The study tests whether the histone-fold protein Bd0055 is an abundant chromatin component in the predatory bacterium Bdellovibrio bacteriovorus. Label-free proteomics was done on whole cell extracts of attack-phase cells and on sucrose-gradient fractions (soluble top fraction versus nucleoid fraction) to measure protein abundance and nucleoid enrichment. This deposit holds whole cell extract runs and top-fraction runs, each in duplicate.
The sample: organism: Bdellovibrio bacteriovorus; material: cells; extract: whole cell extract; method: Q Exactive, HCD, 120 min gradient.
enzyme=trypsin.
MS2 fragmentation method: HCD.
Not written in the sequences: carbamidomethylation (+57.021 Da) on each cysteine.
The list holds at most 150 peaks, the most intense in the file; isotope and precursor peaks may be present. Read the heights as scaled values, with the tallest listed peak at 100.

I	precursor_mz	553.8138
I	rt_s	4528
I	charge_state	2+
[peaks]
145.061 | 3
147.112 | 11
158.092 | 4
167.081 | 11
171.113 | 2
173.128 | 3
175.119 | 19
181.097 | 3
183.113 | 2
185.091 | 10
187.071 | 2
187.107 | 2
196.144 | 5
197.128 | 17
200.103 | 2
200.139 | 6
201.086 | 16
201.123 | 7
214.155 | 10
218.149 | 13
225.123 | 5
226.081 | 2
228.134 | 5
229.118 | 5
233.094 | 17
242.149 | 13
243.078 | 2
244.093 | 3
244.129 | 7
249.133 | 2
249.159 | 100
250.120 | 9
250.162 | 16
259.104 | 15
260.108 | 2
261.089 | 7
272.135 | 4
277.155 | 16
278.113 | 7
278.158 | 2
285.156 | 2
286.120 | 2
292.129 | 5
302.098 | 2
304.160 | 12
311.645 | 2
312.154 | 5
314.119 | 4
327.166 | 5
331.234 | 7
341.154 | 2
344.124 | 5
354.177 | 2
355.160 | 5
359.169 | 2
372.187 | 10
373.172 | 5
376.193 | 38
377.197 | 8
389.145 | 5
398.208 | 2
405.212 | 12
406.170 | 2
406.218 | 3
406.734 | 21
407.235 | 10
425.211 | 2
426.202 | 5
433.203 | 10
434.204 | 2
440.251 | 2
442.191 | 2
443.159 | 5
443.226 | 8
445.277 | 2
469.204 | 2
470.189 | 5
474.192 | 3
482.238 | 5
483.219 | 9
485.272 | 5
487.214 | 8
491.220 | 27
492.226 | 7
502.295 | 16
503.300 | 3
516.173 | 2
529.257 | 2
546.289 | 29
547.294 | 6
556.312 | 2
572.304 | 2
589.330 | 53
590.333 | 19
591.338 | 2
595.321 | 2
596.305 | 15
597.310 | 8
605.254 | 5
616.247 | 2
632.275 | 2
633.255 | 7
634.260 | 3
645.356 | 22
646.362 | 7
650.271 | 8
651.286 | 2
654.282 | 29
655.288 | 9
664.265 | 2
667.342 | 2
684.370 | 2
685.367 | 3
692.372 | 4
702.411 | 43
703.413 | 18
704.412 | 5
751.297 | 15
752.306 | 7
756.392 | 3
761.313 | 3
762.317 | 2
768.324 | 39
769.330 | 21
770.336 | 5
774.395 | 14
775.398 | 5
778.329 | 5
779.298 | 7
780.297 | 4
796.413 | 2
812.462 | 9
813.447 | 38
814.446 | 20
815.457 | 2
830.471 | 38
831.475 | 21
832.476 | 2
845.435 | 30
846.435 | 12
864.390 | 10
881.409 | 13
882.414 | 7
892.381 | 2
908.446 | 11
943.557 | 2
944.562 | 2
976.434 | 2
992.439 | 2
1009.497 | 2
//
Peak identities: {"147.112": "y(1)", "200.139": "y(2)-18", "201.123": "y(2)-17", "218.149": "y(2)", "249.159": "a(2)", "250.162": "a(2) iso1", "259.104": "int. SGN", "260.108": "int. SGN iso1", "277.155": "b(2)", "278.158": "b(2) iso1", "285.156": "int. GNL", "331.234": "y(3)", "372.187": "int. ISGN", "405.212": "b(3)", "406.218": "b(3) iso1", "406.734": "y(8)-18(2+)", "407.235": "y(8)-18(2+) iso1", "445.277": "y(4)", "485.272": "y(5)-17", "502.295": "y(5)", "503.300": "y(5) iso1", "572.304": "y(6)-17", "589.330": "y(6)", "590.333": "y(6) iso1", "591.338": "y(6) iso2", "702.411": "y(7)", "703.413": "y(7) iso1", "704.412": "y(7) iso2", "812.462": "y(8)-18", "813.447": "y(8)-17", "814.446": "y(8)-17 iso1", "830.471": "y(8)", "831.475": "y(8) iso1", "832.476": "y(8) iso2", "943.557": "y(9)", "944.562": "y(9) iso1"}
Peptide: YIQISGNLAK
Conf.: confident
PTMs: none | Calculated mass: 1105.6132 Da | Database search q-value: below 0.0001 | Precursor neutral mass: 1105.613 Da
Probably co-isolated: EMAEVLEER (2+), giving y(1) 175.119, b(2) 261.089, y(2) 304.160, y(3) 433.203, y(4) 546.289, y(5) 645.356, y(6) 774.395, y(7) 845.435